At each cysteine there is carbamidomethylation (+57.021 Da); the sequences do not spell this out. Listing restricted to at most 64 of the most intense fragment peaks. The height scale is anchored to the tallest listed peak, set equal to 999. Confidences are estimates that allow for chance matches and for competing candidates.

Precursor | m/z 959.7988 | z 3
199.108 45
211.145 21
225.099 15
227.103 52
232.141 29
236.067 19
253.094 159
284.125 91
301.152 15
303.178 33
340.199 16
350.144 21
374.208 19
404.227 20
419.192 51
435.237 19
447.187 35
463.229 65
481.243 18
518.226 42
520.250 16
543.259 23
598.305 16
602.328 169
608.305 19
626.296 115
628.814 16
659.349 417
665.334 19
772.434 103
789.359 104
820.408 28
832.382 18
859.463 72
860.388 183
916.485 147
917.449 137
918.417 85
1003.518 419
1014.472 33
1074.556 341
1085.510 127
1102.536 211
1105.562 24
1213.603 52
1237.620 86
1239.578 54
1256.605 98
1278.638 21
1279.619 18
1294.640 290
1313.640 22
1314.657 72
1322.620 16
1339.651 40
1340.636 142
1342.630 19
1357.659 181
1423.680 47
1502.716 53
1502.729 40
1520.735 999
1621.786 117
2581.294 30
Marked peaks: no assignments
Plausible peptides: no confident match

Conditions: In terms of species, the sample is from Enterobacter cloacae. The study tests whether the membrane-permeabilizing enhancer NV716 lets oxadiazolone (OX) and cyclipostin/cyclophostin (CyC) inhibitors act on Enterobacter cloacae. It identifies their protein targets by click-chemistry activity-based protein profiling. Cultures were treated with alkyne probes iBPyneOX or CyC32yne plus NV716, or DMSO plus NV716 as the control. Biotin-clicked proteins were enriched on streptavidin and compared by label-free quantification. Experimental condition: strain: ATCC 23355; material: cell lysate; extract: streptavidin enrichment of click-labelled proteins. The digesting enzyme was trypsin. The experiment used Q Exactive Plus as its mass spectrometer. Multiply charged fragments may be listed at their singly charged m/z, since the data were charge-deconvoluted.